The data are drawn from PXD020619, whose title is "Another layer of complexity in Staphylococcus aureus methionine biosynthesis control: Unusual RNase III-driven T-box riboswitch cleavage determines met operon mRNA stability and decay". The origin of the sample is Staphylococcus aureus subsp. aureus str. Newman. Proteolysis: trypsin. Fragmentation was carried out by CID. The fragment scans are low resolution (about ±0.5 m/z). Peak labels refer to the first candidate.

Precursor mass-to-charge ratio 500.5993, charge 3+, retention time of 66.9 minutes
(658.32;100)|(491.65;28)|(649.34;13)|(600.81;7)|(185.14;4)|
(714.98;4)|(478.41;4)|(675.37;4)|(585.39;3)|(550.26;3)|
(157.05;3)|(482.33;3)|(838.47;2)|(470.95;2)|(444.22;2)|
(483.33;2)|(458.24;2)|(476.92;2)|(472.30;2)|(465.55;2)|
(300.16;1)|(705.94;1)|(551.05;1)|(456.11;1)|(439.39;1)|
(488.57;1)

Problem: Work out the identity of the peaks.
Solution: a2 (157.05) | b2 (185.14) | b3 (300.16) | y8-17(2+) (491.65) | y9(2+) (550.26) | y5 (585.39) | y10(2+) (600.81) | y11-18(2+) (649.34) | y11(2+) (658.32) | y12(2+) (714.98)

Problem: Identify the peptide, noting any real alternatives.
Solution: ALDTTHYILTESK(+8)
ID confidence: 99%